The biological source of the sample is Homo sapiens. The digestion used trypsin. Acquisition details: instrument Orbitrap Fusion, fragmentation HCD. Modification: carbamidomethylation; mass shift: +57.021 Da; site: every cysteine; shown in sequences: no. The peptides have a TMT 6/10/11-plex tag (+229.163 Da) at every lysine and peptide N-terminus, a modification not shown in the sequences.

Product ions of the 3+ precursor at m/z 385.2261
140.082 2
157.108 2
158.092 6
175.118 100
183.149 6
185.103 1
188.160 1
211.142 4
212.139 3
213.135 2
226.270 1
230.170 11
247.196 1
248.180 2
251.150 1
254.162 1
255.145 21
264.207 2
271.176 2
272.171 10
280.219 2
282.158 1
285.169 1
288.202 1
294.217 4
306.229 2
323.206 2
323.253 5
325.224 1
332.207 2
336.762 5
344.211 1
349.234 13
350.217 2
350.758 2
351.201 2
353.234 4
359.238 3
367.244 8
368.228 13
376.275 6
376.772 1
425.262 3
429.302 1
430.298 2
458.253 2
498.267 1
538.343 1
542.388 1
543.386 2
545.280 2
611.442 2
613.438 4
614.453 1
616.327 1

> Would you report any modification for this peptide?
No reportable modification.

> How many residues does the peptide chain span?
8 amino acid residues.

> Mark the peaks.
| m/z | ion |
|---|---|
| 175.118 | y1 +R |
| 288.202 | y2 +I |
| 425.262 | y3 +H |
| 213.135 | y3++ |
| 538.343 | y4 +I |
| 344.211 | b1 +N |
| 458.253 | b2 +N |
| 545.280 | b3 +S |
| 616.327 | b4 +A |
| 157.108 | y1-H2O |
| 158.092 | y1-NH3 |
| 271.176 | y2-NH3 |
| 251.150 | internal-IH |
| 230.170 | intact tag |

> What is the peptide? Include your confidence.
NNSAIHIR
Estimated confidence: 0.99
Other contenders: nothing close